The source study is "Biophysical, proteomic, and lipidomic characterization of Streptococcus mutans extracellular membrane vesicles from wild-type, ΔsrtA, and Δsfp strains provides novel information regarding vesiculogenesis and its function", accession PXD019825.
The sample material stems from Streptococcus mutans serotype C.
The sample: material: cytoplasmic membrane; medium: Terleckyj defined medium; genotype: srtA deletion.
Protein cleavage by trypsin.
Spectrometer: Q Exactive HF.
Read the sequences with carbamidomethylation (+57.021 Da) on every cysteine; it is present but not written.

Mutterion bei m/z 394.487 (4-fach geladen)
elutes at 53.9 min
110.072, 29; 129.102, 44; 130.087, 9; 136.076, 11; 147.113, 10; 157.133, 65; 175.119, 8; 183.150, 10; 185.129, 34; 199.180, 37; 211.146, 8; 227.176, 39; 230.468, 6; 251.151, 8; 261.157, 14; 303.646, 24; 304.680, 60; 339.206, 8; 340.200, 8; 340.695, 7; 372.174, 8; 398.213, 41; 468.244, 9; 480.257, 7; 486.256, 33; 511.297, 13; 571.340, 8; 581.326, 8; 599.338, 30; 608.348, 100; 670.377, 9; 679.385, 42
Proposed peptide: KVEELALLAPLHNK
Conf.: confident, 99%
Modified residues: none; Matched intensity: 90%; Backbone bonds with an ion: 9 of 13; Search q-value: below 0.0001; Taxon: Streptococcus mutans; Precursor neutral mass: 1573.919 Da; Residues whose order the peaks leave open: K1-E4
What each peak is: 110.07 -> imm H | 129.10 -> y1-H2O | 130.09 -> y1-NH3 | 147.11 -> y1 | 157.13 -> int(LA-CO) | 185.13 -> int(LA) | 199.18 -> int(LL-CO) | 211.15 -> b2-NH3 | 227.18 -> int(LL) | 251.15 -> int(LH) | 261.16 -> y2 | 304.68 -> y5++ | 339.21 -> b3-H2O | 340.20 -> y6++ | 372.17 -> int(EEL) | 398.21 -> y3 | 468.24 -> b4-H2O | 486.26 -> b4 | 511.30 -> y4 | 571.34 -> a5 | 581.33 -> b5-H2O | 599.34 -> b5 | 608.35 -> y5 | 670.38 -> b6 | 679.39 -> y6